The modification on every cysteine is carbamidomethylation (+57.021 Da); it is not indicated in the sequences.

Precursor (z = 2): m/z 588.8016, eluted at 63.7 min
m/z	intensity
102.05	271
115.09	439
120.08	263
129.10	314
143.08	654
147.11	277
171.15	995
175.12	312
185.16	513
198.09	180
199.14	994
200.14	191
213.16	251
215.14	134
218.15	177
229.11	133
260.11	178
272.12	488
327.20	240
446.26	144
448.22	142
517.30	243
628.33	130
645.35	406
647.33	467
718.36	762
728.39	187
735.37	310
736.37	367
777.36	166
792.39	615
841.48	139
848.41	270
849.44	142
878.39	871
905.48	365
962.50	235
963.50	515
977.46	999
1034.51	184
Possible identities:
1. AAELM[Oxidation]QADLAK: 99%
Modifications: oxidation on M5 | Precursor mass error: +2.6 ppm | Backbone bonds with an ion: 8 of 10 | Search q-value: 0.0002 | Measured neutral mass: 1175.589 Da
Interpreted peaks: b2 143.08, y7 792.39, b3 272.12, a2 115.09, y6 645.35, y8 905.48, y1-H2O 129.10, y1 147.11, E immonium 102.05, y5 517.30, y2-H2O 200.14, y7-CH4SO 728.39, y9 1034.51, y2 218.15, y4 446.26, y8-CH4SO 841.48, y6-NH3 628.33

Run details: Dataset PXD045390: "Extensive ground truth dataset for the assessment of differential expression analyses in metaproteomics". The sample was digested using trypsin. The spectra come from Orbitrap Exploris 480, and fragmentation was by HCD.